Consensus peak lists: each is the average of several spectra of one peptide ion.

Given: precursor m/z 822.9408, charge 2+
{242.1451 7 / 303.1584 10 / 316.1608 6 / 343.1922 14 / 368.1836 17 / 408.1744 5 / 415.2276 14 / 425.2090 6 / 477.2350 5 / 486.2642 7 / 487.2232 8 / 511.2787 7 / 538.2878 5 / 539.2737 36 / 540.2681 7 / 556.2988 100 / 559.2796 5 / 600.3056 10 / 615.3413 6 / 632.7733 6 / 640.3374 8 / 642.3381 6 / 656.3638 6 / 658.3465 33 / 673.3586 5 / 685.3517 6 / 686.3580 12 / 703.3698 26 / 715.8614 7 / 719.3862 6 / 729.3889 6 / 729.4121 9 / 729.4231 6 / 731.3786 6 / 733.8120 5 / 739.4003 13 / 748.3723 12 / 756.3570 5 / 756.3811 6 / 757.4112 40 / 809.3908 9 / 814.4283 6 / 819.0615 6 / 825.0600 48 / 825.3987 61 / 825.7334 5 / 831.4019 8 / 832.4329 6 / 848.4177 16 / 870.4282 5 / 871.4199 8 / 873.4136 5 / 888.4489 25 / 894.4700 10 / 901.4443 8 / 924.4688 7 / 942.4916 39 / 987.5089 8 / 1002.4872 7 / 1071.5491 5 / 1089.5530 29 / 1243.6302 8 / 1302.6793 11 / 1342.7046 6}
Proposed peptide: AAVTPAFVGQFPGVNGL
Match confidence: 0.99
Mods: none
Chemical formula: C77H117N19O21
Explained intensity: 60%
Backbone bonds with an ion: 10 of 16
Explained peaks: 242.1451 = b3, 303.1584 = y3, 316.1608 = internal-PAF, 343.1922 = b4, 368.1836 = internal-PGVN, 415.2276 = internal-PAFV, 425.2090 = internal-PGVNG, 511.2787 = b6, 539.2737 = y6-NH3, 540.2681 = y6-NH3 iso1, 556.2988 = y6, 600.3056 = internal-PAFVGQ, 640.3374 = b7-H2O, 658.3465 = b7, 703.3698 = y7, 729.4121 = a8, 739.4003 = b8-H2O, 757.4112 = b8, 814.4283 = b9, 871.4199 = y9-NH3, 888.4489 = y9, 924.4688 = b10-H2O, 942.4916 = b10, 987.5089 = y10, 1071.5491 = b11-H2O, 1089.5530 = b11, 1243.6302 = b13, 1302.6793 = y13, 1342.7046 = b14

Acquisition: Taxon: Zea mays. The fragmentation method was CID.